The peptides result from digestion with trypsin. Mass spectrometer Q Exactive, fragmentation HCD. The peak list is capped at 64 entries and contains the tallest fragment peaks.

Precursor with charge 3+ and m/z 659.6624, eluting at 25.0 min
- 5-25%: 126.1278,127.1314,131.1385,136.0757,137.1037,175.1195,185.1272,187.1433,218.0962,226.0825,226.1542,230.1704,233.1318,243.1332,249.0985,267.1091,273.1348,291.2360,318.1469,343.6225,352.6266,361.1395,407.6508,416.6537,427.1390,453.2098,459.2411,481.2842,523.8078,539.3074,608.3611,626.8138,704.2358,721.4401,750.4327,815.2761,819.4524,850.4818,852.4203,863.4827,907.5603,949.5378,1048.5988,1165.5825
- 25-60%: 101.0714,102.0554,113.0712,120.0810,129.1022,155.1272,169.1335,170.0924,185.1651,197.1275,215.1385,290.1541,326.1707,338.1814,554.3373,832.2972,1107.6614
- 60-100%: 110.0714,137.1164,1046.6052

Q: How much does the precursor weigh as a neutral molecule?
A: Evaluating 3 × (m/z − 1.00728) gives 1975.965 Da.

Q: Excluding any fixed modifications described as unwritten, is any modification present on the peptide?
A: Yes, this peptide carries carbamidomethylation on C3, a heavy SILAC label on K15 and a heavy SILAC label on K16.

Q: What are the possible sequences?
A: EHC(+57.02)YNQVPVELSTEK(+8.01)K(+8.01)
Confidence in the match: confident

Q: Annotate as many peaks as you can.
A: Imm-Q at 101.0714, a(1) at 102.0554, Imm-H at 110.0714, Imm-Y at 136.0757, y(1)-H2O at 137.1164, y(1) at 155.1272, b(2)-H2O at 249.0985, b(2) at 267.1091, y(2) at 291.2360, internal PVE at 326.1707, b(5)-H2O(2+) at 343.6225, b(5)(2+) at 352.6266, b(6)-H2O(2+) at 407.6508, b(6)(2+) at 416.6537, b(3) at 427.1390, y(9)(2+) at 523.8078, y(5) at 608.3611, b(5) at 704.2358, y(6) at 721.4401, b(6)-NH3 at 815.2761, b(6) at 832.2972, y(7) at 850.4818, y(8) at 949.5378, y(9) at 1046.6052

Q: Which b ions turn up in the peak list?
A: b2, b3, b5 and b6.

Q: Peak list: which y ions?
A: y1, y2, y5, y6, y7, y8 and y9.